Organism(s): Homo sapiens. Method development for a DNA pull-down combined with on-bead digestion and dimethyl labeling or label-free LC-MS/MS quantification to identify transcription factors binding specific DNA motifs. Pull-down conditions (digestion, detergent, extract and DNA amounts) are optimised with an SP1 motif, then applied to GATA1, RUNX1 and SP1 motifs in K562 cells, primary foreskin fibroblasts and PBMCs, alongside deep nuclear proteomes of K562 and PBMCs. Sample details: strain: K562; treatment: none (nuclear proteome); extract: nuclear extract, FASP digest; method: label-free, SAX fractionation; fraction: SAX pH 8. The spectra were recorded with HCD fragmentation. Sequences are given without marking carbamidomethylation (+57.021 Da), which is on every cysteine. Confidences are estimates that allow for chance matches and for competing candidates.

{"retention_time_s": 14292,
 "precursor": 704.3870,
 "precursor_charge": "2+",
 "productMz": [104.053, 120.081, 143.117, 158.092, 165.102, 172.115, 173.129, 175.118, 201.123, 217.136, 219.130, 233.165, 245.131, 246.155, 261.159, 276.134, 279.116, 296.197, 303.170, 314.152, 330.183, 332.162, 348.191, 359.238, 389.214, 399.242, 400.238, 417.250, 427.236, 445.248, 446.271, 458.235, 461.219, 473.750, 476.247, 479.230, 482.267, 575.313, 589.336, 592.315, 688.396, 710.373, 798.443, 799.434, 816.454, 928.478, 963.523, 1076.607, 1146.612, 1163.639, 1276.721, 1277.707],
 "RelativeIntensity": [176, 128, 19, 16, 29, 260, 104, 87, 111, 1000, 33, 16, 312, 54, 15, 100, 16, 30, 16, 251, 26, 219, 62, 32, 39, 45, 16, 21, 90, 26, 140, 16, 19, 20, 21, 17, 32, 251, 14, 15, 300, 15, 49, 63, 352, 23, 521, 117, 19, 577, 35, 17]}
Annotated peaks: 175.118 y1+ +R, 246.155 y2+ +A, 359.238 y3+ +L, 446.271 y4+ +S, 575.313 y5+ +E, 688.396 y6+ +I, 816.454 y7+ +Q, 963.523 y8+ +F, 482.267 y8++, 1076.607 y9+ +L, 1163.639 y10+ +S, 1276.721 y11+ +I, 245.131 b2+ +MI, 332.162 b3+ +S, 445.248 b4+ +L, 592.315 b5+ +F, 158.092 y1-NH3+, 798.443 y7-H2O+, 799.434 y7-NH3+, 473.750 y8-NH3++, 1146.612 y10-NH3+, 314.152 b3-H2O+, 427.236 b4-H2O+, 217.136 a2+, 417.250 a4+, 173.129 int(IS-CO), 201.123 int(IS), 233.165 int(LF-CO), 261.159 int(LF), 276.134 int(FQ), 330.183 int(SLF-H2O), 348.191 int(SLF), 389.214 int(LFQ), 476.247 int(SLFQ), 104.053 imm. M, 120.081 imm. F
Peptide call: MISLFQIESLAR - secure, 99%
Elemental formula: C63H106N16O18S; Precursor mass error: +0.2 ppm; Bond coverage: 11 of 11; Protein: Cytoskeleton-associated protein 5 (CKAP5, Q14008); Location: 1621-1632; Residues the ladder does not order: none